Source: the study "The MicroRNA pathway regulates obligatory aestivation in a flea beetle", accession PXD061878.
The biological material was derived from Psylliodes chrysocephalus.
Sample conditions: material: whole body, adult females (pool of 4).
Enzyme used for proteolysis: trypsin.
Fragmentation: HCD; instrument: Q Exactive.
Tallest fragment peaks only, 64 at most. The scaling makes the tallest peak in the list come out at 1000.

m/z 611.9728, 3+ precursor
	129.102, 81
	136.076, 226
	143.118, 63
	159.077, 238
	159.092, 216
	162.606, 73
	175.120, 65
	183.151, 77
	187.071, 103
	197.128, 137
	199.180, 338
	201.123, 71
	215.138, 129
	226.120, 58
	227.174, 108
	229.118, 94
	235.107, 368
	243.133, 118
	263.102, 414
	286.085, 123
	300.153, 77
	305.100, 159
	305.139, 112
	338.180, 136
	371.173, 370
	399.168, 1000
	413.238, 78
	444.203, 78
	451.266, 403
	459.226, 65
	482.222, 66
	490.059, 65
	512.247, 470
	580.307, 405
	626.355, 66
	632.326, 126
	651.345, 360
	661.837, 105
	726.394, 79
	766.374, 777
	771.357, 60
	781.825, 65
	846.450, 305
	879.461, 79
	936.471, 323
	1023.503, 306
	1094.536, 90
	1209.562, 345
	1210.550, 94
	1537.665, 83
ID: C[Pyro-carbamidomethyl]AALILDASGLDAELYR
Probability correct: 70%
Also possible: another sequence or form [30%]
Ions assigned: y1 = 175.120, y2 = 338.180, y3 = 451.266, y4 = 580.307, y5 = 651.345, y6 = 766.374, y7 = 879.461, y8 = 936.471, y9 = 1023.503, y10 = 1094.536, y11 = 1209.562, y12++ = 661.837, b3 = 286.085, b4 = 399.168, b5 = 512.247, a4 = 371.173, int AS = 159.077, int DA = 187.071, int LI-CO = 199.180, int LD-CO = 201.123, int EL-CO = 215.138, int LI = 227.174, int LD = 229.118, int EL = 243.133, int LDA = 300.153, int ILDA = 413.238, imm(Y) = 136.076